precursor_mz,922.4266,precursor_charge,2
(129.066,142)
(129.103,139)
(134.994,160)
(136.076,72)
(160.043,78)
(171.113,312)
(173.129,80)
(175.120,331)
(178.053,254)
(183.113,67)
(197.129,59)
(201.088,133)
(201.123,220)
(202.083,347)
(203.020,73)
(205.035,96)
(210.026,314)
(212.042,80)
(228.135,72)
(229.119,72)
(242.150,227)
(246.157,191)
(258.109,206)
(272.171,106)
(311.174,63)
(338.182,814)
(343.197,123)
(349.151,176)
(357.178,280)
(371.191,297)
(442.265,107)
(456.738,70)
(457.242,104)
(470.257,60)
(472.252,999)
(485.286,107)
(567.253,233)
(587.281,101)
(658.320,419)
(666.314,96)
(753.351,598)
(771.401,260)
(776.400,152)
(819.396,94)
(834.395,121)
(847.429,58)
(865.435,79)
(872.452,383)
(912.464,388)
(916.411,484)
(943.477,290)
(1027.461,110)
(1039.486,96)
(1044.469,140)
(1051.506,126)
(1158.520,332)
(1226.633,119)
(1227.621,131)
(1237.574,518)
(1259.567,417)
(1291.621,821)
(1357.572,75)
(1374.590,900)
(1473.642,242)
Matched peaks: 136.076 [Y immonium], 171.113 [b2], 175.120 [y1], 242.150 [b3], 258.109 [int. GAE], 338.182 [y2], 343.197 [a4], 357.178 [int. GAEV], 371.191 [b4], 442.265 [a5], 470.257 [b5], 567.253 [y4], 666.314 [y5], 753.351 [y6], 916.411 [y7], 1027.461 [y8-NH3], 1044.469 [y8], 1158.520 [y9], 1259.567 [y10], 1357.572 [y11-NH3], 1374.590 [y11], 1473.642 [y12]
Peptide matches:
#1 LGAEVDTNQYSVNDYR (0.99)
Mods: none | Formula: C78H118N22O30 | Calculated monoisotopic mass: 1842.8384 Da | Mass error: +0.1 ppm | Intensity explained: 44% | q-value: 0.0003 | Organism: Saccharomyces cerevisiae | Stretches of unproven order: L1-G2, N13-D14

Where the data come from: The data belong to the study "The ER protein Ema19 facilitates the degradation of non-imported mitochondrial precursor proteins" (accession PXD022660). Organisms in this study: Chlamydomonas reinhardtii and Saccharomyces cerevisiae. Recorded for this sample: material: cell lysate; medium: full medium with 2% glucose; extract: GFP-Trap co-immunoprecipitation, on-bead tryptic digest. Peptides were produced with trypsin as the protease. Measured on Q Exactive HF. The software merged each recognised isotope cluster into one peak at charge 1.